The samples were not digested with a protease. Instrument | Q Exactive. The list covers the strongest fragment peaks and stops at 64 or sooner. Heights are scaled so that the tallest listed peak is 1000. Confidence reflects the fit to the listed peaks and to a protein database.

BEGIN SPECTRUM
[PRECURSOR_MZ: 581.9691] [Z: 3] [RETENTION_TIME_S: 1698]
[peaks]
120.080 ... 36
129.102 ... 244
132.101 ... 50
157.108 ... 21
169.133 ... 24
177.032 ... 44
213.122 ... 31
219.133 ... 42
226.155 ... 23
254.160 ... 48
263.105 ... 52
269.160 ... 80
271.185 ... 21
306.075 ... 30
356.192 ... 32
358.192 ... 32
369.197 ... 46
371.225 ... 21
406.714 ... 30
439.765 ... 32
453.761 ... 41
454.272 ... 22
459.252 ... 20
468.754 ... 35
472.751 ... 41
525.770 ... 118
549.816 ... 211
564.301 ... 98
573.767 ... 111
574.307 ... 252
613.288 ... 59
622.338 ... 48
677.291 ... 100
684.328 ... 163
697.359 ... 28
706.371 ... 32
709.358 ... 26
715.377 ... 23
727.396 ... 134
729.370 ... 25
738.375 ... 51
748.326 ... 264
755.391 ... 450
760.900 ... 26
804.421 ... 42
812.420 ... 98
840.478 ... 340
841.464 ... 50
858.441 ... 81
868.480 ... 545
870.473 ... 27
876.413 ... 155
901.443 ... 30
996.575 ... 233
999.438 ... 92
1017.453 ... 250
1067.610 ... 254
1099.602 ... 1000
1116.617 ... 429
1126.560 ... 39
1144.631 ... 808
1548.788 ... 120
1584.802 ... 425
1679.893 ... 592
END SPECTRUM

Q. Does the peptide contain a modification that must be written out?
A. Yes, it is modified: oxidation on M12.

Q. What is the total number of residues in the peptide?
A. A total of 15 residues.

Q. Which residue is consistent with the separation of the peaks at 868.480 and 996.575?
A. Measured gap 128.095 versus residue mass 128.095: a match to lysine (K).

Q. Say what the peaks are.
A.
  132.10 y1 +L
  269.16 y2 +H
  356.19 y3 +S
  677.29 y6 +SSM[+15.9949]
  748.33 y7 +A
  876.41 y8 +K
  755.39 b6
  868.48 b7 +I
  996.58 b8 +K
  1067.61 b9 +A
  738.38 b13^2
  613.29 y6-CH4SO
  684.33 y7-CH4SO
  812.42 y8-CH4SO
  369.20 b6-H2O^2
  729.37 b13-H2O^2
  727.40 a6
  840.48 a7
  120.08 Imm-F

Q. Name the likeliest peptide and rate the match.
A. HNRLSFIKASSM[+15.9949]SHL (confidence 99%)